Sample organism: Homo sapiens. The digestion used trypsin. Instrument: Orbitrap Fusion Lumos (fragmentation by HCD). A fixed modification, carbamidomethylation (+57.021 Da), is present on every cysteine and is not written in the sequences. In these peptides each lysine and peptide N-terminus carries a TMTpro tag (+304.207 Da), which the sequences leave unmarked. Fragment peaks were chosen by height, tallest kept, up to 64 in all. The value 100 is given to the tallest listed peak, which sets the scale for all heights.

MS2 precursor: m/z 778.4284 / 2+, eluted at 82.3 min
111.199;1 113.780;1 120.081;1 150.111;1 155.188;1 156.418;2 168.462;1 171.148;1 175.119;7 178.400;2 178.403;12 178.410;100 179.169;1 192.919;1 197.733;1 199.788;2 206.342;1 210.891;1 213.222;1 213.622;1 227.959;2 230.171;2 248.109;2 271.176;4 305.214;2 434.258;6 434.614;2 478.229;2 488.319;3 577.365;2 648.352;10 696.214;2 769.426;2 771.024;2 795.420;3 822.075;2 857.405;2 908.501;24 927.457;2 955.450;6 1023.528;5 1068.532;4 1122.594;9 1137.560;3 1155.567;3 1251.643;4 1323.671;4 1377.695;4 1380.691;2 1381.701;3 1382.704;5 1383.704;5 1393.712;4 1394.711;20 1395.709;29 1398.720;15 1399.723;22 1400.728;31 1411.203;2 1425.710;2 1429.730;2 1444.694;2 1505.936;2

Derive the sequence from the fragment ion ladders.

The precursor's neutral mass is 1554.842 Da, given m/z 778.4284 and charge 2+.

We read the y series from the C-terminus, starting from water plus a proton (19.018):
y1 175.119: +156.101 = R
y 488.319: +313.200 = an unresolved gap
y 908.501: +420.182 = an unresolved gap
y 1023.528: +115.027 = D
y 1122.594: +99.066 = V
Step from the final y ion to the whole peptide (MH+): 433.26 = E with the terminal +304.21

Starting from a proton (1.007), the b series reads from the N-terminus:
b1 434.258: +433.251 = E with the terminal +304.21
b3 648.352: +214.094 = a gap (could be D + V, in either order)
b4 795.420: +147.068 = F
b5 955.450: +160.030 = C(+57.02)
b6 1068.532: +113.082 = L/I
b7 1155.567: +87.035 = S
Gap from the last b ion to MH+ - H2O: 382.27 = an unresolved gap

The complement of y 175.119 lies 226.17 from b 1155.567: perhaps L/I + L/I

These steps get as far as EVDFCLS[gap 226.17]R, leaving the gaps open. Mass does not tell L from I, so L stands for either.

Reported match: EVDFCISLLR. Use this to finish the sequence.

- LL: calculated 226.168, observed 226.17
Peptide mass: 1554.840 Da (calculated).

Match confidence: 0.99
Peak identities: imm(F) = 120.081, y1 = 175.119, y2-NH3 = 271.176, tag ion = 305.214, b1 = 434.258, y4 = 488.319, b3 = 648.352, parent-H2O(2+) = 769.426, b4 = 795.420, y7 = 908.501, a5 = 927.457, b5 = 955.450, y8 = 1023.528, b6 = 1068.532, y9 = 1122.594, b7-H2O = 1137.560, b7 = 1155.567